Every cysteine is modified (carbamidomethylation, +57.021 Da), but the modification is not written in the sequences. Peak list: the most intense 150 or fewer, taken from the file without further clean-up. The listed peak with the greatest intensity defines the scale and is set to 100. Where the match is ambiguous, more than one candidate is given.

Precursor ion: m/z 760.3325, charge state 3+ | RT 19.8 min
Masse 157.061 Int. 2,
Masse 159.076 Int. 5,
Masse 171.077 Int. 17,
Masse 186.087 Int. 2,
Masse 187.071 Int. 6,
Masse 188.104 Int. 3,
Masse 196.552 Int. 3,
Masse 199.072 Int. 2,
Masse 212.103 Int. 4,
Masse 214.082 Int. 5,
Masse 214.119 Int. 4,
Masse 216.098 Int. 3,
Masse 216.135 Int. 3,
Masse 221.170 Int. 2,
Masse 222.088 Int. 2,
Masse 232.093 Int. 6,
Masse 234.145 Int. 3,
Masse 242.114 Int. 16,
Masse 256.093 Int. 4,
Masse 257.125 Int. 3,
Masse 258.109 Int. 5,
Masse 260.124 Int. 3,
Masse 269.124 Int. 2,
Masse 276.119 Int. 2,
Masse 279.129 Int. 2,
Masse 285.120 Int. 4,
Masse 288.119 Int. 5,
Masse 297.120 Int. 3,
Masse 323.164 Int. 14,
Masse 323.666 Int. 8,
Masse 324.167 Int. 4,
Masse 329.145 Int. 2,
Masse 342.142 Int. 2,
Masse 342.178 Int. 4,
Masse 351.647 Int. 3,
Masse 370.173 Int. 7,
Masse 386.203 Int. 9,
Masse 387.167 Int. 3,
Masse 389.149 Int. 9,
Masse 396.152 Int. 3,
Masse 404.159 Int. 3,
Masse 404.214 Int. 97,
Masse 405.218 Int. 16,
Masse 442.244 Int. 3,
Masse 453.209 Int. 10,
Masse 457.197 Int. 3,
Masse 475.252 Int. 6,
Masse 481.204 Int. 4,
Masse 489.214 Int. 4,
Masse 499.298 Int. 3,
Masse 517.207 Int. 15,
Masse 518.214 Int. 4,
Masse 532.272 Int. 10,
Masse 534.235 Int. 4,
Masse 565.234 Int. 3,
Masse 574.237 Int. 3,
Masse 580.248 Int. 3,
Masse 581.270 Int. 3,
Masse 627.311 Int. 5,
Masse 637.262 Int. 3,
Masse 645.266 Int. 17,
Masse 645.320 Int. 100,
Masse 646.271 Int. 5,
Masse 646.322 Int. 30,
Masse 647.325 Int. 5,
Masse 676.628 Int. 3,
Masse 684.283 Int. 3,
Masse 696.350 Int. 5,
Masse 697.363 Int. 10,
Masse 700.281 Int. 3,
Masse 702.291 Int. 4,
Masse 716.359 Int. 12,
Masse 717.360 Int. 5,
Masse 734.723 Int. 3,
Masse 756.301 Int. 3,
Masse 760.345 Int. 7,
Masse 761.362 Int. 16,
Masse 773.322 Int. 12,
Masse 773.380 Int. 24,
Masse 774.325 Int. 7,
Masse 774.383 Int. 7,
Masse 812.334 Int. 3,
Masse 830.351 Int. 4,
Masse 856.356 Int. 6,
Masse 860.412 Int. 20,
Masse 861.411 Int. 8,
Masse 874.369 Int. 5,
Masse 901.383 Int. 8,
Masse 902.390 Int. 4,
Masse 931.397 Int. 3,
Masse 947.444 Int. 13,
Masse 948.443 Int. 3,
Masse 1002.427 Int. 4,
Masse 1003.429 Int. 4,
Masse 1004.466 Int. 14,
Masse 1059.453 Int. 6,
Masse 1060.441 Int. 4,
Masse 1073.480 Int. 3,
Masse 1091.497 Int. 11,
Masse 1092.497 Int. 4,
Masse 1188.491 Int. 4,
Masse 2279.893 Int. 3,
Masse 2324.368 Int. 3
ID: GAP[Oxidation]GAM[Oxidation]GAQGATGESGSSGAP[Oxidation]GAP[Oxidation]GSK
Estimated probability: 70%
Neutral mass: 2277.976 Da
Fragment matches:
ion	m/z
int(TG)	159.076
int(P[Oxidation]G)	171.077
int(QG)	186.087
int(GE)	187.071
int(SGS-18)	214.082
a3	214.119
int(SGA)	216.098
y2-18	216.135
int(SGS)	232.093
y2	234.145
b3	242.114
int(GAQ)	257.125
int(P[Oxidation]GS)	258.109
int(TGE)	288.119
y7(2+)	323.164
y7(2+)+i	323.666
y7(2+)+2i	324.167
int(SGAP[Oxidation])	329.145
a5	342.178
b5	370.173
y4-18	386.203
int(P[Oxidation]GAM[Oxidation])	389.149
int(M[Oxidation]GAQ)	404.159
y4	404.214
y4+i	405.218
b6-64	453.209
y5	475.252
a6	489.214
b6	517.207
b6+i	518.214
y6	532.272
b8-64	581.270
y7-18	627.311
b8	645.266
y7	645.320
b8+i	646.271
y7+i	646.322
y7+2i	647.325
y8	716.359
y8+i	717.360
b9-17	756.301
b9	773.322
y9	773.380
b9+i	774.325
y9+i	774.383
b10-18	812.334
b10	830.351
y10	860.412
y10+i	861.411
b11	901.383
b11+i	902.390
y11	947.444
y11+i	948.443
b12	1002.427
b12+i	1003.429
y12	1004.466
b13	1059.453
y13-18	1073.480
y13	1091.497
y13+i	1092.497
b14	1188.491

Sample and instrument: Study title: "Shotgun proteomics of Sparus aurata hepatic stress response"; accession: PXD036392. Origin (species): Sparus aurata. Conditions of this sample: material: liver; trial: hypoxia; time: 48 h. Protease: trypsin. Note that the instrument was Q Exactive.